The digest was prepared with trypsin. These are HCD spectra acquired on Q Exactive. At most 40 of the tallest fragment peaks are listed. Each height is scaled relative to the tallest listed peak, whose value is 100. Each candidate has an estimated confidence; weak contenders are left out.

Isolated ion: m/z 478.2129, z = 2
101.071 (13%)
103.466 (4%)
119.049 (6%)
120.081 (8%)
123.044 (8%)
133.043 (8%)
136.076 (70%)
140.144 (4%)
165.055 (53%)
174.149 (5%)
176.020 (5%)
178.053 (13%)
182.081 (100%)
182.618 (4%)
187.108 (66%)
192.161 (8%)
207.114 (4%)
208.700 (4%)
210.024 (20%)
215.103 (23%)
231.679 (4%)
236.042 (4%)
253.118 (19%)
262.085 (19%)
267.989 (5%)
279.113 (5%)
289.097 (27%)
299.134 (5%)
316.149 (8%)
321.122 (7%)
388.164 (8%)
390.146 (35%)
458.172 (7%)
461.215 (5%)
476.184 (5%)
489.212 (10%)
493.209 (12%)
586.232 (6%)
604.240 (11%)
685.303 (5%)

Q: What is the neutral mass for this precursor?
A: 954.411 Da, i.e. (m/z − 1.00728) × 2.

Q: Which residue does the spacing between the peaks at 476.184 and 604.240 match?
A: Gap 128.056: glutamine (Q), residue mass 128.059.

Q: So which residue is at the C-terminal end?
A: Y, that is, tyrosine.

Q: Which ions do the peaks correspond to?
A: 182.081 y1 +Y, 253.118 y2 +A, 215.103 b2 +DV, 316.149 b3 +T, 476.184 b4 +C[+57.0215], 604.240 b5 +Q, 458.172 b4-H2O, 586.232 b5-H2O, 685.303 b6-H2O, 187.108 a2, 262.085 int(TC[+57.0215]), 289.097 int(C[+57.0215]Q), 388.164 int(C[+57.0215]QV), 390.146 int(TC[+57.0215]Q), 489.212 int(VTC[+57.0215]Q), 101.071 immonium Q, 133.043 immonium C(cam), 136.076 immonium Y

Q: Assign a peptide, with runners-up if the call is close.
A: DVTC[+57.0215]QVAY - 99%

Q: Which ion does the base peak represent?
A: Identity of m/z 182.081: y1 - the last residue (Y), charge 1+.

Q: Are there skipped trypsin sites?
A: No missed cleavages.

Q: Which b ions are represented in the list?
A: b2, b3, b4 and b5.